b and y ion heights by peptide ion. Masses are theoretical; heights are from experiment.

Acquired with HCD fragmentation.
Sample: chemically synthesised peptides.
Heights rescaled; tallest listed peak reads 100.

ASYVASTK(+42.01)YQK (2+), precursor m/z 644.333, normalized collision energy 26
(147.113, 9) [y1]
(159.076, 3) [b2]
(275.171, 6) [y2]
(322.140, 29) [b3]
(421.208, 19) [b4]
(438.235, 13) [y3]
(483.766, 3) [y8^2]
(492.245, 7) [b5]
(565.298, 6) [y9^2]
(608.340, 9) [y4]
(709.388, 15) [y5]
(796.420, 55) [y6]
(850.430, 4) [b8]
(867.457, 100) [y7]
(966.525, 30) [y8]
(1129.589, 4) [y9]
(1141.552, 1) [b10]

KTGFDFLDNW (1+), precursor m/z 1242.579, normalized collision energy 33
(205.097, 12) [y1]
(230.150, 13) [b2]
(287.171, 4) [b3]
(319.140, 11) [y2]
(434.240, 25) [b4]
(549.267, 100) [b5]
(696.335, 49) [b6]
(809.419, 67) [b7]
(924.446, 99) [b8]
(1038.489, 25) [b9]

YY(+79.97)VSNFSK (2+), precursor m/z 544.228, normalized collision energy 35
(147.113, 30) [y1]
(234.145, 45) [y2]
(381.213, 29) [y3]
(407.100, 100) [b2]
(495.256, 17) [y4]
(506.169, 26) [b3]
(582.288, 52) [y5]
(593.201, 7) [b4]
(681.357, 58) [y6]
(707.244, 7) [b5]
(854.312, 4) [b6]
(924.386, 36) [y7]

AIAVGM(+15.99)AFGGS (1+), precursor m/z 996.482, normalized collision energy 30
(185.128, 33) [b2]
(256.166, 100) [b3]
(355.234, 21) [b4]
(367.161, 28) [y4]
(412.255, 27) [b5]
(438.198, 18) [y5]
(559.291, 36) [b6]
(630.328, 46) [b7]
(642.255, 27) [y7]
(741.324, 17) [y8]
(777.396, 18) [b8]
(812.361, 14) [y9]

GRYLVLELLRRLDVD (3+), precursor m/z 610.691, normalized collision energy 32
(134.045, 17) [y1]
(214.130, 17) [b2]
(233.113, 11) [y2]
(351.719, 6) [b6^2]
(416.240, 6) [b7^2]
(490.277, 11) [b4]
(500.301, 100) [y8^2]
(589.346, 33) [b5]
(607.374, 6) [b10^2]
(617.325, 6) [y5]
(621.364, 17) [y10^2]
(670.898, 39) [y11^2]
(702.430, 22) [b6]
(727.440, 33) [y12^2]
(808.972, 89) [y13^2]
(831.472, 56) [b7]
(944.556, 11) [b8]

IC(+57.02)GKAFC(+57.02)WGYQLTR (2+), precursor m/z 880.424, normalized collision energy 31
(175.119, 97) [y1]
(274.122, 33) [b2]
(331.143, 11) [b3]
(459.238, 14) [b4]
(517.309, 15) [y4]
(530.276, 25) [b5]
(677.344, 10) [b6]
(715.356, 28) [y11^2]
(737.394, 33) [y6]
(743.867, 29) [y12^2]
(823.882, 64) [y13^2]
(923.473, 45) [y7]
(1023.454, 14) [b8]
(1083.504, 48) [y8]
(1230.572, 96) [y9]
(1301.609, 100) [y10]
(1429.704, 12) [y11]
(1486.726, 32) [y12]

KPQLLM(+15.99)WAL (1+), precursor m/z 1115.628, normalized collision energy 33
(226.155, 35) [b2]
(354.214, 39) [b3]
(389.218, 5) [y3]
(467.298, 71) [b4]
(536.254, 4) [y4]
(580.382, 100) [b5]
(727.417, 29) [b6]
(890.480, 2) [y7]
(913.496, 19) [b7]
(984.534, 18) [b8]
(987.533, 10) [y8]